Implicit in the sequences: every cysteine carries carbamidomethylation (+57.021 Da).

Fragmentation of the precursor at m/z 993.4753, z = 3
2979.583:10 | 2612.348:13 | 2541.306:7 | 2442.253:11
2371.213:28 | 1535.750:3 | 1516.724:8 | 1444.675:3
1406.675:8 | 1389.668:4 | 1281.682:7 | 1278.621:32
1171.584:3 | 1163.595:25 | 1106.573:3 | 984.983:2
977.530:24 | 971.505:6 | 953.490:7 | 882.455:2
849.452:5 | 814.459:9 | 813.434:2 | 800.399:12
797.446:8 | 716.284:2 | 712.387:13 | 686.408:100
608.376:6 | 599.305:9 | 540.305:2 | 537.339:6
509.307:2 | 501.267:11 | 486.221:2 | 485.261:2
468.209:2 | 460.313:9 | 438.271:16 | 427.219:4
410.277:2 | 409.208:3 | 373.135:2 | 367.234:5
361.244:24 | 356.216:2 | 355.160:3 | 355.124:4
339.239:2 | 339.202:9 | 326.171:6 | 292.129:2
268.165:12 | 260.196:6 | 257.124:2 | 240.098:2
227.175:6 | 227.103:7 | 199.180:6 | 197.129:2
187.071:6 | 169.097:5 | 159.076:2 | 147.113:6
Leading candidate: ILEENITSAEASGEQQDGEYQPEVTLK
ID confidence: 0.99
Modifications: none
Formula: C126H200N32O51
Calculated mass: 2977.4040 Da
Explained intensity: 66%
Bonds covered: 20 of 26
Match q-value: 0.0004
Observed mass: 2977.404 Da
Residues whose order the peaks leave open: S8-A9, E10-A11, S12-E14, P22-E23
Assigned peaks: 686.408 (y6), 1278.621 (y11), 1163.595 (y10), 361.244 (y3), 977.530 (y8), 712.387 (b6), 599.305 (b5), 814.459 (y7), 460.313 (y4), 1406.675 (y12), 1516.724 (y13-H2O), 797.446 (y7-NH3), 953.490 (b9-H2O), 227.103 (int. PE), 147.113 (y1), 227.175 (b2), 199.180 (a2), 260.196 (y2), 971.505 (b9), 326.171 (int. PEV), 187.071 (int. GE), 355.124 (int. EEN-H2O), 427.219 (int. PEVT), 1106.573 (y9), 1444.675 (b14), 1171.584 (b11), 355.160 (int. QPE), 292.129 (int. YQ), 257.124 (int. QQ), 813.434 (b7), 485.261 (b4), 356.216 (b3), 486.221 (int. LEEN), 373.135 (int. EEN), 159.076 (int. SA), 540.305 (int. PEVTL), 882.455 (b8-H2O)

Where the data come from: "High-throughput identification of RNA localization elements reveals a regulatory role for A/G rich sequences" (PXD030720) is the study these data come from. The specimen is from Mus musculus. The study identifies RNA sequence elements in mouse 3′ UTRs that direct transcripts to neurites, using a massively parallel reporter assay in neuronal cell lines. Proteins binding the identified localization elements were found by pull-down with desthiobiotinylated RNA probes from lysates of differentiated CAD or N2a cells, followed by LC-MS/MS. Desthiobiotinylated in vitro transcribed RNA probes on streptavidin beads incubated with differentiated CAD or N2a cell lysate; eluates TCA-precipitated, microwave-assisted trypsin digestion; nanoAcquity UPLC with Q Exactive, HCD; MaxQuant label-free. The proteins had been digested by trypsin. Data acquired on Q Exactive HF. Charge deconvolution was applied to those fragments whose charge was readable.